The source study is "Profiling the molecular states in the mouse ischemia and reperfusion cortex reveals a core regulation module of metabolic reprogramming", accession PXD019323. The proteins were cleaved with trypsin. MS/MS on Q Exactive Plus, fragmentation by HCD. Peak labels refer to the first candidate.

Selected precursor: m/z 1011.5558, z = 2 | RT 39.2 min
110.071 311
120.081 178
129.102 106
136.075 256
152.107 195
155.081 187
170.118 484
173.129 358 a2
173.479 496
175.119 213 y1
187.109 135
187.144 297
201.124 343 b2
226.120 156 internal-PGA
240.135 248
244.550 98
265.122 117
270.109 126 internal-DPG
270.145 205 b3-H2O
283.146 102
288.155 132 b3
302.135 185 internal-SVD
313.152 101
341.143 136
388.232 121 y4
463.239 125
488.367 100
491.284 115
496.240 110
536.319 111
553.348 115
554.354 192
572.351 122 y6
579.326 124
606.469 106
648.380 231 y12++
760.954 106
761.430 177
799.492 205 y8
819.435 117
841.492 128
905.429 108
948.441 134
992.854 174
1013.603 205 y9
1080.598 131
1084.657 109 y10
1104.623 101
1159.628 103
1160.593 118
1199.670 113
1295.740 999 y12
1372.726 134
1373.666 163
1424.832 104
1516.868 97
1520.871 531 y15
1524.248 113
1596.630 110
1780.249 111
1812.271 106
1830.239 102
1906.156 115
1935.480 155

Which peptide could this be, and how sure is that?
SLSVDPGAPNAK(+86.04)NLLAAAAR [90%]

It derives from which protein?
Talin-2 (Tln2, Q71LX4), residues 1324 to 1343.

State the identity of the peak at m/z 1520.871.
The ion observed at m/z 1520.871 is y15. It represents the last 15 residues (PGAPNAKNLLAAAAR), charge 1+.